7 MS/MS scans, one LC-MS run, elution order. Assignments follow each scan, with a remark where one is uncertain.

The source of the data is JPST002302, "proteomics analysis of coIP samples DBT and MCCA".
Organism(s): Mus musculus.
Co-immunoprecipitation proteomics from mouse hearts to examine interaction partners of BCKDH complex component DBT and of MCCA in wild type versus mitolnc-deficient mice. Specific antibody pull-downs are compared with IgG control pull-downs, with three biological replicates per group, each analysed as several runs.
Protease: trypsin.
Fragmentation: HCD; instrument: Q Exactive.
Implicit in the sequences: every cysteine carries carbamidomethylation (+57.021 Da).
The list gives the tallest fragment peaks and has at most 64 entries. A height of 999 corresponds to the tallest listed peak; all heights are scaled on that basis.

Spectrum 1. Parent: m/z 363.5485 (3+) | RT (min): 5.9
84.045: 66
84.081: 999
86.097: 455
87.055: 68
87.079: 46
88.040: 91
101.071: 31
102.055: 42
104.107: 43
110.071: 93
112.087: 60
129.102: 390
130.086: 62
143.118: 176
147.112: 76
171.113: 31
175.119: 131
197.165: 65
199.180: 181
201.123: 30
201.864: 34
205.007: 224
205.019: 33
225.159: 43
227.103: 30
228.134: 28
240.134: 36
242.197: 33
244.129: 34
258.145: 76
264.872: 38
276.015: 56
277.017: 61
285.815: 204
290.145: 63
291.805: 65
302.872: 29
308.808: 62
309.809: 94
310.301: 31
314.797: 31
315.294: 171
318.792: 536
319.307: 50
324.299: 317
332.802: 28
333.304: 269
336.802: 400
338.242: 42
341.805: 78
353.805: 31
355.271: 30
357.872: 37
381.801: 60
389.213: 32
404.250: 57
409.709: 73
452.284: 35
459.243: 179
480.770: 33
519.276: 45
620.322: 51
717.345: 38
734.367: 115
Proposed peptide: KLINTDKEK, confident, 99%
Monoisotopic mass: 1087.6237 Da; Intensity explained: 40%; From protein: SEC24 homolog C, COPII coat complex component (Sec24c, G3X972); Species: Mus musculus; Residues the ladder does not order: K7-E8
Peak labels: E-H2O immonium (84.05); K-NH3 immonium (84.08); L/I immonium (86.10); N immonium (87.06); D immonium (88.04); E immonium (102.06); y1-H2O (129.10); y1-NH3 (130.09); y1 (147.11); b2-NH3 (225.16); y2-H2O (258.15); b3-NH3 (338.24); b3 (355.27); p-NH3 3+ (357.87); y3 (404.25); b4-NH3 (452.28); y8 2+ (480.77); y4 (519.28); y5 (620.32); y6-NH3 (717.35); y6 (734.37)

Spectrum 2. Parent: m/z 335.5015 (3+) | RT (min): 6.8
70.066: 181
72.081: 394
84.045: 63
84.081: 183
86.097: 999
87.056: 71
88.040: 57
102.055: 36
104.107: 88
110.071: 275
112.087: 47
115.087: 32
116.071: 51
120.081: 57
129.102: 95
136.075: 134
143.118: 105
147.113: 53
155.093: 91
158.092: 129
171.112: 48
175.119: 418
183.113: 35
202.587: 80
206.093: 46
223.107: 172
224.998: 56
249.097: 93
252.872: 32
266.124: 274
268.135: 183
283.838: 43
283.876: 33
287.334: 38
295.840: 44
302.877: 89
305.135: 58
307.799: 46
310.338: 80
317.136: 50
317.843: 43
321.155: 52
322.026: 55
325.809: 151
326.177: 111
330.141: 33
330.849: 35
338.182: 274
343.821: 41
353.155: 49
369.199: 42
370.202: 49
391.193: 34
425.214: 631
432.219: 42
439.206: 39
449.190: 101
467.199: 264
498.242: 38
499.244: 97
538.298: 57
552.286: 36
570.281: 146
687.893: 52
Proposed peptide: HQSNISYR, confident, 99%
Monoisotopic mass: 1003.4835 Da; Intensity explained: 53%; From protein: Nebulette (Nebl, Q0II04); Species: Mus musculus; Residues the ladder does not order: H1-Q2
Peak labels: Q-NH3 immonium (84.05); L/I immonium (86.10); N immonium (87.06); H immonium (110.07); R-NH3 immonium (112.09); Y immonium (136.08); y1-NH3 (158.09); y1 (175.12); b2-NH3 (249.10); b2 (266.12); y2-NH3 (321.16); QSN internal (330.14); y2 (338.18); b3 (353.16); y3 (425.21); a4 (439.21); b4-H2O (449.19); b4 (467.20); y4 (538.30)

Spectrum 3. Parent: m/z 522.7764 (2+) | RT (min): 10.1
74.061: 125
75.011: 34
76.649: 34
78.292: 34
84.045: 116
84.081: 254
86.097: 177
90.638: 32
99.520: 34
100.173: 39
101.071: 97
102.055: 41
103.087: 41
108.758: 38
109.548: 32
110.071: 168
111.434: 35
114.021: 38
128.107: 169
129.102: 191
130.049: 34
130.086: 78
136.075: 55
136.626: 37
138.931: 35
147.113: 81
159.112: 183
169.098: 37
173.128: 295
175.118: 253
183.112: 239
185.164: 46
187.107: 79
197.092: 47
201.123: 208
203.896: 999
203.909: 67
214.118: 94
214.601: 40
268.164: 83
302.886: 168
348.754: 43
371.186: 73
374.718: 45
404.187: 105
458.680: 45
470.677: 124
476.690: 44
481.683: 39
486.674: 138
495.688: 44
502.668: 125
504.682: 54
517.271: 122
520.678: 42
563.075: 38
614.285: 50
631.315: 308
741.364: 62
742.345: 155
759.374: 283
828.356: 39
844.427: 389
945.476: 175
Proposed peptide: no confident match

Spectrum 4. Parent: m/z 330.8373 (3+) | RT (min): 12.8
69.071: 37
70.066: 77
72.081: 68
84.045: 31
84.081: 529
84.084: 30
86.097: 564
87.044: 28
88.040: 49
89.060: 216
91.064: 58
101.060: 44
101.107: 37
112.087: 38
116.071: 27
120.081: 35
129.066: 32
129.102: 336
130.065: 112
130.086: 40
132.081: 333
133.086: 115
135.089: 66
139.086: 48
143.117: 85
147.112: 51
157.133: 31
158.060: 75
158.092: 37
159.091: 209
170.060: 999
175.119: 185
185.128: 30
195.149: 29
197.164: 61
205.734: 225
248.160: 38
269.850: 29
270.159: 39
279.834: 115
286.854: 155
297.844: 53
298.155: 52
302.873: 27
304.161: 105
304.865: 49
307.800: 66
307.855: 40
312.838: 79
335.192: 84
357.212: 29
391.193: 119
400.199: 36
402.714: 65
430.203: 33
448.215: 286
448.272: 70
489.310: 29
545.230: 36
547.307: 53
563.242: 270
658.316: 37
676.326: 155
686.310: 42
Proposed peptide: WKIDGSER, confident, 99%
Monoisotopic mass: 989.4930 Da; Intensity explained: 40%; Residues the ladder does not order: none
Peak labels: E-H2O immonium (84.05); K-NH3 immonium (84.08); L/I immonium (86.10); D immonium (88.04); K immonium (101.11); R-NH3 immonium (112.09); b2 2+ (158.09); W immonium (159.09); y1 (175.12); b2-NH3 (298.16); y2 (304.16); KID internal (357.21); y3 (391.19); y7 2+ (402.71); y4-H2O (430.20); y4 (448.22); y5-H2O (545.23); y5 (563.24); y6-H2O (658.32); y6 (676.33)

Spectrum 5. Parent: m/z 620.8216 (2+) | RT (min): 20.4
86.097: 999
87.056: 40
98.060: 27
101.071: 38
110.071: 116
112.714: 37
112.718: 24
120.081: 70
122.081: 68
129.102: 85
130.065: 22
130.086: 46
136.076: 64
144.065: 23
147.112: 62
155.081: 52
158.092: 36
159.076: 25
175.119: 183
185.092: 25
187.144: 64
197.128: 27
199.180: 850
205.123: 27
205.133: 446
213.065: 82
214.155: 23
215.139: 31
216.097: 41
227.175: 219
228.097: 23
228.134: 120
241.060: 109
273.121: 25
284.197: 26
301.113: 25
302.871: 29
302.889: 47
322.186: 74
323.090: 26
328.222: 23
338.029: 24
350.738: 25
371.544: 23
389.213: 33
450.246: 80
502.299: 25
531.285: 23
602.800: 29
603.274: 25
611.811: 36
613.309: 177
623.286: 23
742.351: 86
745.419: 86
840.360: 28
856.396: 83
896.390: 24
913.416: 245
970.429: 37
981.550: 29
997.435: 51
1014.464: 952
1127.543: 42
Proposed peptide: LITGNEYQFR, confident, 99%
Monoisotopic mass: 1239.6248 Da; Intensity explained: 70%; From protein: Titin (Ttn, A2ASS6); Species: Mus musculus; Residues the ladder does not order: none
Peak labels: L/I immonium (86.10); N immonium (87.06); Q immonium (101.07); F immonium (120.08); Y immonium (136.08); y1-NH3 (158.09); TG internal (159.08); y1 (175.12); IT-CO internal (187.14); IT-H2O internal (197.13); a2 (199.18); IT internal (215.14); b2 (227.18); TGN internal (273.12); GNE internal (301.11); y2 (322.19); b3 (328.22); y3 (450.25); p-H2O 2+ (611.81); y4 (613.31); y5 (742.35); y6 (856.40); y7-NH3 (896.39); y7 (913.42); y8-NH3 (997.44); y8 (1014.46); y9 (1127.54)

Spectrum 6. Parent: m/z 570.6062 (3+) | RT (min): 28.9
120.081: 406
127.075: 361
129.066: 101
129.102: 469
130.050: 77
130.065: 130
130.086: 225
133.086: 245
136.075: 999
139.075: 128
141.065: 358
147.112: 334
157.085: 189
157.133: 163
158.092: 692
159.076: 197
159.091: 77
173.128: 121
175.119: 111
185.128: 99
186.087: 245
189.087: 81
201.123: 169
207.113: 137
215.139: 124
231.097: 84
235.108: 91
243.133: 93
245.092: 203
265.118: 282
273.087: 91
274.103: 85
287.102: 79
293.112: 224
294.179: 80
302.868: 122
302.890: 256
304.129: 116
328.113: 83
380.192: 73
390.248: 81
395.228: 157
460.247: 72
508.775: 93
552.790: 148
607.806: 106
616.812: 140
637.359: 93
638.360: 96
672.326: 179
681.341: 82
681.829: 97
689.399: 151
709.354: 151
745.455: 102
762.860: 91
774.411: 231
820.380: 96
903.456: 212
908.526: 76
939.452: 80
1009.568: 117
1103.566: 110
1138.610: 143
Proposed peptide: NAYEESLEHLETFK, confident, 99%
Monoisotopic mass: 1708.7944 Da; Intensity explained: 57%; Residues the ladder does not order: N1-A2, L10-E11
Peak labels: F immonium (120.08); y1-H2O (129.10); y1-NH3 (130.09); Y immonium (136.08); y1 (147.11); a2 (158.09); SL-CO internal (173.13); b2 (186.09); SL internal (201.12); AY-CO internal (207.11); LE-CO internal (215.14); ET internal (231.10); AY internal (235.11); LE internal (243.13); YE-CO internal (265.12); YE internal (293.11); y2 (294.18); LEH internal (380.19); y3 (395.23); y8 2+ (508.78); y10-H2O 2+ (607.81); y10 2+ (616.81); y5 (637.36); y11-H2O 2+ (672.33); y11 2+ (681.34); y12 2+ (762.86); y6 (774.41); y7 (903.46); y9 (1103.57)
Probable co-eluting peptide: LASADIETYLLEKSR (3+), giving y1 (175.12); b2 (185.13); y3 (390.25); y6 (745.46); y8 (1009.57); y9 (1138.61)

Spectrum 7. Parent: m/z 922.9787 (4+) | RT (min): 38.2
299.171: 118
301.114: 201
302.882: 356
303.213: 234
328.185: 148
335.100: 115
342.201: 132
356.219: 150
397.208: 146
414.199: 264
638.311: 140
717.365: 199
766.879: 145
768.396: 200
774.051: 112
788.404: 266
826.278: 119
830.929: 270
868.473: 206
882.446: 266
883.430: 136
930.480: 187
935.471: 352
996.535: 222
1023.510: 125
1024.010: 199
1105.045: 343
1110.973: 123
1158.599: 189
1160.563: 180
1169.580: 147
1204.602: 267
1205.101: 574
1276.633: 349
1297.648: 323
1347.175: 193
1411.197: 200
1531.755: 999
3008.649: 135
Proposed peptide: LEIGQDLVQVSVAQYADTVKPEFYLNSYTNKR, probable, 90%
Monoisotopic mass: 3687.8784 Da; Intensity explained: 66%; From protein: Collagen alpha-3(VI) chain (Col6a3, E9PWQ3); Species: Mus musculus; Residues the ladder does not order: L1-I3, G4-V8, S11-V12, A13-Q14, A16-D17, T18-K20, P21-F23, Y24-L25, S27-N30, K31-R32
Peak labels: IGQ internal (299.17); GQD internal (301.11); y2 (303.21); DLV internal (328.19); b3 (356.22); IGQD internal (414.20); b6-H2O (638.31); y6 (768.40); b8 (868.47); y7 (882.45); y15 2+ (930.48); b9 (996.54); y17 2+ (1023.51); y17 2+ M+1 (1024.01); y18 2+ (1105.05); y9 (1158.60); y19-NH3 2+ (1160.56); y20 2+ (1204.60); y20 2+ M+1 (1205.10); y22 2+ (1297.65); y23 2+ (1347.18); y24 2+ (1411.20); y12 (1531.76)